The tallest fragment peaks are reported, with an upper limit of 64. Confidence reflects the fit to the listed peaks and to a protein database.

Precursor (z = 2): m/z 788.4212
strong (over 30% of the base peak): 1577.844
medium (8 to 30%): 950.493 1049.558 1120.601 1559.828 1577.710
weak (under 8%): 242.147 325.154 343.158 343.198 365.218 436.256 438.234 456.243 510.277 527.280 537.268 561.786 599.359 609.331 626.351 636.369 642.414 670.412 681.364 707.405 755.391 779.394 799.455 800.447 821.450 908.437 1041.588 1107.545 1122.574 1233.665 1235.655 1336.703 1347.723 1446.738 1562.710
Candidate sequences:
* EVNLAVENAK[+72.0211]AAFK, 0.75
Precursor neutral mass: 1574.828 Da
Fragment matches:
y3+ 365.218
y4+ 436.256
y5+ 636.369
y6+ 707.405
y7+ 821.450
y8+ 950.493
y9+ 1049.558
y10+ 1120.601
y11+ 1233.665
y12+ 1347.723
b3+ 343.158
b4+ 456.243
b5+ 527.280
b6+ 626.351
b7+ 755.391
b3-H2O+ 325.154
b4-H2O+ 438.234
b10-H2O+ 1122.574
b10-H2O++ 561.786
int(AK[+72.0211]A) 343.198

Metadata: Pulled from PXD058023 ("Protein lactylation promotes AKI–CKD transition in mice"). The sample is from Mus musculus. Sample conditions: material: kidney. The proteins were cleaved with trypsin. Source instrument: timsTOF Pro. The software merged each recognised isotope cluster into one peak at charge 1.